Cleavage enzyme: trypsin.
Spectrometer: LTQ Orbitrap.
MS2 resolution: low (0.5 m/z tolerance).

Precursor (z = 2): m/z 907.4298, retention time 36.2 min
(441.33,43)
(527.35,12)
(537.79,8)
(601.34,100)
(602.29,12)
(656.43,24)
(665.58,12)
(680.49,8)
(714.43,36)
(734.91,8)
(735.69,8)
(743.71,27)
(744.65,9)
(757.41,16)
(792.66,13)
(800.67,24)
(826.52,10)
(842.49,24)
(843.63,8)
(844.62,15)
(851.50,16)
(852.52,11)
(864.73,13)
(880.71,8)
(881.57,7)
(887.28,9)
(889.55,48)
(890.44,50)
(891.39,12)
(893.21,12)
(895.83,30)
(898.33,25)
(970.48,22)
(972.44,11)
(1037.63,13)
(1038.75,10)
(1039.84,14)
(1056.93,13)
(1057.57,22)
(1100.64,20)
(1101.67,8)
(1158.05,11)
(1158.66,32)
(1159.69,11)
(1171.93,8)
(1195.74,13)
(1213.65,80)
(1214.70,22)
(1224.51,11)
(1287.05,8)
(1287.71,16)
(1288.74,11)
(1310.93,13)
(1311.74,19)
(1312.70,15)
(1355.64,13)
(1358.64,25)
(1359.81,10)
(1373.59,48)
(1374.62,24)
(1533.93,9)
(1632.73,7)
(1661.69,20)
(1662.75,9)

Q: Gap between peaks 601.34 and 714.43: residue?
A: The peaks are 113.09 apart, matching leucine or isoleucine (L/I) with residue mass 113.08.

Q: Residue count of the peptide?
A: Residue count: 15.

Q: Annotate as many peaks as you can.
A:
441.33 y(3)
601.34 y(4)
714.43 y(5)
842.49 y(6)
970.48 y(7)
1057.57 y(8)
1158.66 y(9)
1287.71 y(10)
1358.64 y(11)
800.67 y(13)(2+)
527.35 b(5)
656.43 b(6)
757.41 b(7)
844.62 b(8)
972.44 b(9)
1100.64 b(10)
1213.65 b(11)
1373.59 b(12)
1661.69 b(14)
826.52 b(8)-H2O
1195.74 b(11)-H2O
1355.64 b(12)-H2O
898.33 parent-H2O(2+)
602.29 y(4)+i
843.63 y(6)+i
1101.67 b(10)+i
1159.69 y(9)+i
1214.70 b(11)+i
1288.74 y(10)+i
1359.81 y(11)+i
1374.62 b(12)+i
1662.75 b(14)+i

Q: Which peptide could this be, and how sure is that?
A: DVLQAETSQQLC[+57.0215]C[+57.0215]QK[+6.0201]
Certainty: confident, 99%